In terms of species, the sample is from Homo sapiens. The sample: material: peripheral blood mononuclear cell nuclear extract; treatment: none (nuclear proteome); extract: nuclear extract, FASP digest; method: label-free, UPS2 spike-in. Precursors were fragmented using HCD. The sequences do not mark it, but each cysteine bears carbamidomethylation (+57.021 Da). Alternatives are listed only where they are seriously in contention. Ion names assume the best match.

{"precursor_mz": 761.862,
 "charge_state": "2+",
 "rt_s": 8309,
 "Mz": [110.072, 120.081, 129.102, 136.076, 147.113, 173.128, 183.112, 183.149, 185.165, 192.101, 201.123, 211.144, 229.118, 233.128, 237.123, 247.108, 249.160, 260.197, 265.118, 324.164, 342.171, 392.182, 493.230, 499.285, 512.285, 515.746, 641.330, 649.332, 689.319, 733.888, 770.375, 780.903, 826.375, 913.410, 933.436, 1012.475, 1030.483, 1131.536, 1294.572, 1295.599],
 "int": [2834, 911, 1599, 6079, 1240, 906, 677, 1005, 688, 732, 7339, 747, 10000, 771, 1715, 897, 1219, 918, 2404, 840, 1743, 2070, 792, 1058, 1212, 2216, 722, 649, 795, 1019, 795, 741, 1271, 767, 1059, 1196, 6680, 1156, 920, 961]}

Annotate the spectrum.
229.118 -> b2, 201.123 -> a2, 1030.483 -> y9, 136.076 -> imm. Y, 110.072 -> imm. H, 265.118 -> int. YT, 515.746 -> y9^2, 392.182 -> b3, 342.171 -> y3, 237.123 -> int. YT-CO, 512.285 -> y5, 1012.475 -> y9-H2O, 1131.536 -> y10, 933.436 -> y8, 1294.572 -> y11, 247.108 -> int. YT-H2O, 324.164 -> y3-H2O, 689.319 -> int. PYEEGL, 770.375 -> y7, 493.230 -> b4, 641.330 -> y6

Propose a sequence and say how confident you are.
VEYTPYEEGLHSV
Match confidence: 99%

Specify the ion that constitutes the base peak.
The signal at m/z 229.118 corresponds to b2, namely the first 2 residues (VE), charge 1+.

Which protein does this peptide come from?
Filamin-A (FLNA, P21333), residues 1319 to 1331.

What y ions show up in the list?
y3, y5, y6, y7, y8, y9, y10 and y11.